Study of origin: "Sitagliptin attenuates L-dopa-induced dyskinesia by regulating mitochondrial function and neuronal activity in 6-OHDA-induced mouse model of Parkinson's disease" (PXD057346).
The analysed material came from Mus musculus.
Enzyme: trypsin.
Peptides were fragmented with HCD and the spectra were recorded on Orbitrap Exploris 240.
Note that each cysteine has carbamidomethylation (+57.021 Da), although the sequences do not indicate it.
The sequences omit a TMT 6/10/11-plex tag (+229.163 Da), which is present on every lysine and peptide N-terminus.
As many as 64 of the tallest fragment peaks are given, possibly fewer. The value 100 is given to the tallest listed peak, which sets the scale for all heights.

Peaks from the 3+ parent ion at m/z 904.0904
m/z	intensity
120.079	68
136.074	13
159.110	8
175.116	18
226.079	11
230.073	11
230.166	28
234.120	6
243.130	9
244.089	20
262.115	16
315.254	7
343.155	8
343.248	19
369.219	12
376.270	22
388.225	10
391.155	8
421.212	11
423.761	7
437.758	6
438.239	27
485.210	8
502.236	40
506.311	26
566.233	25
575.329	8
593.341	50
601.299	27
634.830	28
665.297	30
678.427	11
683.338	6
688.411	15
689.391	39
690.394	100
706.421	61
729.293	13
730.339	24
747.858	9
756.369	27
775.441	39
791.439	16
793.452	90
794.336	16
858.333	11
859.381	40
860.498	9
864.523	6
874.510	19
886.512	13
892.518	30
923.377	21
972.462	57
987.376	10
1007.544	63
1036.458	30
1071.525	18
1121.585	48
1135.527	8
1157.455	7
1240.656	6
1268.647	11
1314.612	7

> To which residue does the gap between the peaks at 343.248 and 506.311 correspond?
It works out to 163.063, which fits tyrosine (Y) (residue mass 163.063).

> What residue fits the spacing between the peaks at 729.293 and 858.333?
Gap of 129.040 observed, consistent with residue mass 129.043 for glutamate (E).

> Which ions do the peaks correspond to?
F immonium	120.079
Y immonium	136.074
y1	175.116
int NE-H2O	226.079
int DN	230.073
cleaved tag	230.166
int NF-CO	234.120
int LE	243.130
int NE	244.089
int NF	262.115
a1	315.254
int NEV	343.155
b1	343.248
int FNE	391.155
y4-CH4SO	502.236
b2	506.311
y4	566.233
b3-H2O	575.329
b3	593.341
y5-CH4SO	665.297
a4	678.427
b4-H2O	688.411
b4	706.421
y5	729.293
b5-H2O	775.441
b5	793.452
y6-CH4SO	794.336
y6	858.333
a6	864.523
b6-H2O	874.510
b6	892.518
y7-CH4SO	923.377
y7	987.376
b7	1007.544
y8-CH4SO	1036.458
b8	1121.585
y9-CH4SO	1135.527
a9	1240.656
b9	1268.647

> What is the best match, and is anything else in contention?
LYSLSVDNFNEVLEEYPM[Oxidation]M[Oxidation]R, probability 99%

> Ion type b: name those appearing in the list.
b1, b2, b3, b4, b5, b6, b7, b8 and b9.

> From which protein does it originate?
Potassium/sodium hyperpolarization-activated cyclic nucleotide-gated channel 1 (Hcn1, O88704), residues 550 to 569; number of other genes with the same peptide: 2.

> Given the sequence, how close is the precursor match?
The computed m/z is 904.1029; the error is therefore -13.8 ppm.